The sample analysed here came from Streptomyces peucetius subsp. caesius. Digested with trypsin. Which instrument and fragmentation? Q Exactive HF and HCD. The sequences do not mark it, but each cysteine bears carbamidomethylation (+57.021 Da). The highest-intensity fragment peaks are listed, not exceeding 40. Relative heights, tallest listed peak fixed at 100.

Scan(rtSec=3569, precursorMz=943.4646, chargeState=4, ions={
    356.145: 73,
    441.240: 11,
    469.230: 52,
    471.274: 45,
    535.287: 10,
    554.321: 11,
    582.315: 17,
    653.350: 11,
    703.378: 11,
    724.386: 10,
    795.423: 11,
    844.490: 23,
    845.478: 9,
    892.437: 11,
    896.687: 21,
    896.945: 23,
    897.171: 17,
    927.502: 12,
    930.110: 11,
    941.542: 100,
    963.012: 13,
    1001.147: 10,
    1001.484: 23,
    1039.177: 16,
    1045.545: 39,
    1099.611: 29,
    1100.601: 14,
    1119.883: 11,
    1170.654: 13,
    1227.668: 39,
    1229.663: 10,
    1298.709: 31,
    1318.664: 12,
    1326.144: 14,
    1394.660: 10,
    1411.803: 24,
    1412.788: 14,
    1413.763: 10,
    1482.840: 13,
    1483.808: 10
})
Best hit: TSPEELIAAAHSSCFNMAFSHALAGAGTPPTRLETK (prob. 0.90)
Modified residues: only the fixed ones
Molecular formula: C163H256N46O53S2
Monoisotopic mass: 3769.8192 Da
Precursor mass error: +2.7 ppm
Residues whose order the peaks leave open: T1-I7, S12-M17, F19-H21, G27-T28, P30-K36
Peak identities:
y7+ 844.49
y8+ +P 941.54
y8++ 471.27
y10+ +GT 1099.61
y11+ +A 1170.65
y12+ +G 1227.67
y13+ +A 1298.71
y14+ +L 1411.80
y15+ +A 1482.84
y18++ +FSH 927.50
y19++ +A 963.01
y25++ 1326.14
y26++ +H 1394.66
y26+++ 930.11
y29+++ +AAA 1001.15
int. PEE 356.15
int. PEEL 469.23
int. PEELI 582.32
int. PEELIA 653.35
y29+++ M+1 1001.48